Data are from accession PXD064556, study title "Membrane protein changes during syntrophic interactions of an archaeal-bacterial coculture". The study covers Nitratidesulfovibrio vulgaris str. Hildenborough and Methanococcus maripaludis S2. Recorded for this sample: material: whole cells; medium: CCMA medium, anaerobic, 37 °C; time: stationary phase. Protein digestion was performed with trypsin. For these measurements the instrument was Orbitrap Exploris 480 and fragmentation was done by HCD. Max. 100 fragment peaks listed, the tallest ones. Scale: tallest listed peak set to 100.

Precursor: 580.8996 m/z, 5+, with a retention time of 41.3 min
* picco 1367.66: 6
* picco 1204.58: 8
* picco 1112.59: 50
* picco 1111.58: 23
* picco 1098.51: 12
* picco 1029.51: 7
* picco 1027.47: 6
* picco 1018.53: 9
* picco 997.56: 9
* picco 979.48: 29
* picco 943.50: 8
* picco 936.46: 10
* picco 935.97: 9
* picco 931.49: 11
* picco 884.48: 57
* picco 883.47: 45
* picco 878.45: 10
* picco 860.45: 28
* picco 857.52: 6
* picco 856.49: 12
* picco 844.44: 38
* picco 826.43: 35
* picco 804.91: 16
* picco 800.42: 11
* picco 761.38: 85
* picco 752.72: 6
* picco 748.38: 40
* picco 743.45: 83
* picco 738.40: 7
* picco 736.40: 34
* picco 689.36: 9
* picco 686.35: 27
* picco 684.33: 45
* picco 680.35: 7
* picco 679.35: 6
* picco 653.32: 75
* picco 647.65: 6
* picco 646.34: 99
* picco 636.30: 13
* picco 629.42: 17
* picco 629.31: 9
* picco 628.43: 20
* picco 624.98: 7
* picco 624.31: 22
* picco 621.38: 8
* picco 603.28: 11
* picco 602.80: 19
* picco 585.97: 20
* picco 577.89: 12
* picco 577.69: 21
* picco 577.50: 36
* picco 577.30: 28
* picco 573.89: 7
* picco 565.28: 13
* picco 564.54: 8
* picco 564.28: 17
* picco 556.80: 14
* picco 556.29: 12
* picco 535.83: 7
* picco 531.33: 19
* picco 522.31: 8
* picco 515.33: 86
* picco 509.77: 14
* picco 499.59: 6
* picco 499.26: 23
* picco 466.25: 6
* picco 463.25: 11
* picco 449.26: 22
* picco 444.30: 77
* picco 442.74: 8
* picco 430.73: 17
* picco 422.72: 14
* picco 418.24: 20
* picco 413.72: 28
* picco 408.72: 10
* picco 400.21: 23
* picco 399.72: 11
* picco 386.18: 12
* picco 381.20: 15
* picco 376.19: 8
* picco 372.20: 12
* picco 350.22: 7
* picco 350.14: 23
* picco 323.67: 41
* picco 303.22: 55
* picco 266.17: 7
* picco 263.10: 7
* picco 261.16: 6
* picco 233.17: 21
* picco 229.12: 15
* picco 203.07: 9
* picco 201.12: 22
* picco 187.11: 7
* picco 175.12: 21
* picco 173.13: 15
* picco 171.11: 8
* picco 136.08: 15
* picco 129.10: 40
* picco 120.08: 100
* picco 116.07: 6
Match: FLRNDPTVSDFIKYGESAVDDIDKR
Chance of being right: 99%
Modifications: none | Matched intensity: 61% | Bonds covered: 19 of 24 | Source protein: Methyl-coenzyme M reductase I, protein D (mcrD, Q6LWZ8) | Position in protein: 110-134 | Organism: Methanococcus maripaludis | Precursor neutral mass: 2899.462 Da | Stretches of unproven order: F1-L2, R3-D5, G15-E16
Peak identities: immonium F = 120.08, immonium Y = 136.08, int. AV = 171.11, int. TV-CO = 173.13, y1 = 175.12, int. VS = 187.11, int. TV = 201.12, int. SD = 203.07, int. DI = 229.12, a2 = 233.17, b2 = 261.16, int. DF = 263.10, y4²⁺ = 266.17, y2 = 303.22, b5²⁺ = 323.67, int. SDF = 350.14, b6²⁺ = 372.20, int. DFI = 376.19, y6²⁺ = 381.20, b7-H2O²⁺ = 413.72, y3 = 418.24, b7²⁺ = 422.72, y7²⁺ = 430.73, b8-H2O²⁺ = 463.25, y8²⁺ = 466.25, int. LRND = 499.26, y9²⁺ = 509.77, y4 = 531.33, b10-H2O²⁺ = 564.28, y10-H2O²⁺ = 565.28, precursor-H2O⁵⁺ = 577.30, precursor-NH3⁵⁺ = 577.50, precursor-NH3⁵⁺ isotope = 577.69, precursor-NH3⁵⁺ 2nd isotope = 577.89, y15³⁺ = 585.97, y11²⁺ = 602.80, y16³⁺ = 624.31, b5-NH3 = 629.31, b5 = 646.34, y17³⁺ = 653.32, y12²⁺ = 684.33, y18³⁺ = 686.35, y13²⁺ = 748.38, y6 = 761.38, y14²⁺ = 804.91, b7-H2O = 826.43, b7 = 844.44, y7 = 860.45, y15²⁺ = 878.45, y8 = 931.49, y16²⁺ = 935.97, b8 = 943.50, y17²⁺ = 979.48, y9 = 1018.53, y11 = 1204.58, y12 = 1367.66
Another precursor seems to contribute: VLHATVDFIDIAGLVR, 3+, precursor 580.34. Ions: b3 = 350.22, y4 = 444.30, y5 = 515.33, b5 = 522.31, b6 = 621.38, b7 = 736.40, y7 = 743.45, b8 = 883.47, b10 = 1111.58